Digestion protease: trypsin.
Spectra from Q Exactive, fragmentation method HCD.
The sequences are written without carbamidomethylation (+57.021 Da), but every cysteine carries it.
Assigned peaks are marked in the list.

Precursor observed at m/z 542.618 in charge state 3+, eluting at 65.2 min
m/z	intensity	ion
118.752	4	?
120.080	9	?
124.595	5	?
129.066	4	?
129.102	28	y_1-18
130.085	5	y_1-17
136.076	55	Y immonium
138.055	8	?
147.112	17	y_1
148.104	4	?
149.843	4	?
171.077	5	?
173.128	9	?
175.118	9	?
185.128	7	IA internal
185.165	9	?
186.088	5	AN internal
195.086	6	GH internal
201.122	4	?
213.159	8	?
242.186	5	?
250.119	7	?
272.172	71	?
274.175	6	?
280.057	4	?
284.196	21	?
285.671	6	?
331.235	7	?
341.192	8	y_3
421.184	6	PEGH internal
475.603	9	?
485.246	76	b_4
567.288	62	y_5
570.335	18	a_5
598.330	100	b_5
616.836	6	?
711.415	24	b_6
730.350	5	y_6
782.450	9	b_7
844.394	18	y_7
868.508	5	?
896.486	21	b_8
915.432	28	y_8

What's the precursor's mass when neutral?
M = (m/z − 1.00728) × 3 = 1624.832 Da.

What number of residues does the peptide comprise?
A total of 14 residues.

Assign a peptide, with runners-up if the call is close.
{"RAEQIIANYPEGHK": "99%"}

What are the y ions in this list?
y1, y3, y5, y6, y7 and y8.

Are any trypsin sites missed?
1 missed: after R1.